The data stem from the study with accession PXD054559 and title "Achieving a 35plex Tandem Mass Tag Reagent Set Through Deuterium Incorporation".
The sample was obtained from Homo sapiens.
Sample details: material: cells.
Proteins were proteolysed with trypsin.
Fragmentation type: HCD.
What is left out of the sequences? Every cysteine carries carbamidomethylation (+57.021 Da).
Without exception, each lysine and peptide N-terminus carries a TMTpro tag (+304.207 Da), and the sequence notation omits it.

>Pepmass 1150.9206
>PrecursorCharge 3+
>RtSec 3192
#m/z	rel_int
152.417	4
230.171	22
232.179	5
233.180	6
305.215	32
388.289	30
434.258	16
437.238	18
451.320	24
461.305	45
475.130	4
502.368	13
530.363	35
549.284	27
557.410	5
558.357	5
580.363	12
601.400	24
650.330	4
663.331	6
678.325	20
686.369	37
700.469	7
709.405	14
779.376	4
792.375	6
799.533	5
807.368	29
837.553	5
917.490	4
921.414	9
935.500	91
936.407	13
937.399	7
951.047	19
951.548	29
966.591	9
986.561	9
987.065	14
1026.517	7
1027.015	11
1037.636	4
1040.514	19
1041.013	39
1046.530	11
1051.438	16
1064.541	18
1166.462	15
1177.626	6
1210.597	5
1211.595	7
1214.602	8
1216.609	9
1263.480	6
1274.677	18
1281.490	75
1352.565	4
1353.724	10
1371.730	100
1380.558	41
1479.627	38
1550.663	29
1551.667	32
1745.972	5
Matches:
  EDEEEDDDVVAPKPPIEPEEEK, very strong
Calculated monoisotopic mass: 3449.7395 Da; Intensity explained: 83%; Backbone bonds with an ion: 19 of 21; Protein match: Cytoplasmic dynein 1 intermediate chain 2 (DYNC1I2, Q13409); Species: Homo sapiens; Precursor neutral mass: 3449.740 Da
Fragment assignments: y1 = 451.32, y2 = 580.36, y3 = 709.41, y5 = 935.50, y6 = 1064.54, y7 = 1177.63, y8 = 1274.68, y9 = 1371.73, y9^2+ = 686.37, y11^2+ = 951.05, y12^2+ = 986.56, b1 = 434.26, b2 = 549.28, b3 = 678.33, b4 = 807.37, b5 = 936.41, b6 = 1051.44, b7 = 1166.46, b8 = 1281.49, b9 = 1380.56, b10 = 1479.63, b11 = 1550.66, b13^2+ = 1040.51, y5-H2O = 917.49, y6-H2O = 1046.53, y9-H2O = 1353.72, b8-H2O = 1263.48, a3 = 650.33, a4 = 779.38, a9 = 1352.57, internal-PPIE = 437.24, internal-EDDD = 475.13, internal-PK-CO = 502.37, internal-PK = 530.36, internal-APK = 601.40, internal-PPIEPE = 663.33, internal-VAPK = 700.47, internal-PKPPI = 837.55, internal-PKPPIE = 966.59, intact tag = 305.22, y11^2+ isotope = 951.55, y12^2+ isotope = 987.07, b13^2+ isotope = 1041.01, b11 isotope = 1551.67